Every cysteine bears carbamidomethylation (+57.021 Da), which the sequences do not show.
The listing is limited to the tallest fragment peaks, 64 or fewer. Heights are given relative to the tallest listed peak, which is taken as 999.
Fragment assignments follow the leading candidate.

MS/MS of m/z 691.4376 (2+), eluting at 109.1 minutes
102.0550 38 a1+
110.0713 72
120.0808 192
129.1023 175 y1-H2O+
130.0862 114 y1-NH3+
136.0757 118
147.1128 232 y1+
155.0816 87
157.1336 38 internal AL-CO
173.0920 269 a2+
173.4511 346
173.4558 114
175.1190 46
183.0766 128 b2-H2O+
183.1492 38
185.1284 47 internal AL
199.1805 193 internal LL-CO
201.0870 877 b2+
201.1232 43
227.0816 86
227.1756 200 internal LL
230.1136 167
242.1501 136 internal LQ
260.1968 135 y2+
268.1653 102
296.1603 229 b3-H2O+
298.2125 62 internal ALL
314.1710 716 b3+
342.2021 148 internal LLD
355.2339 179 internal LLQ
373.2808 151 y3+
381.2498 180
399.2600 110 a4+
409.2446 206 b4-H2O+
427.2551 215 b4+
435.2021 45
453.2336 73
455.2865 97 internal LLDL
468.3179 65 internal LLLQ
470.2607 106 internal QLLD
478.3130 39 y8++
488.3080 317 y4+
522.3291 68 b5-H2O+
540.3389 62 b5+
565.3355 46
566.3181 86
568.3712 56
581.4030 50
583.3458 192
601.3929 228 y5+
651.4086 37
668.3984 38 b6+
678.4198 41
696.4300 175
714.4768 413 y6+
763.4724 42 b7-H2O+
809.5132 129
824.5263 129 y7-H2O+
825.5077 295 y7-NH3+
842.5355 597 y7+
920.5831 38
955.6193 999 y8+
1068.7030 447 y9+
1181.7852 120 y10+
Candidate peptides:
  EALLLQLLDLIK, 0.99
Mass error: +1.0 ppm
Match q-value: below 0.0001
Organism: Sulfurospirillum multivorans

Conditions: Organisms in this study: Sulfurospirillum multivorans and Sulfurospirillum cavolei NBRC 109482. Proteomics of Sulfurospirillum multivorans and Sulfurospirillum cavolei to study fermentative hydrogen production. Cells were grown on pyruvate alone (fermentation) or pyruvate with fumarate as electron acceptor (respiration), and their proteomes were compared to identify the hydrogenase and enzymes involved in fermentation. Sample details: material: cells; extract: crude extract, short SDS gel cleanup. The sample was digested using trypsin. Fragment spectra were generated by HCD and measured on Orbitrap Fusion.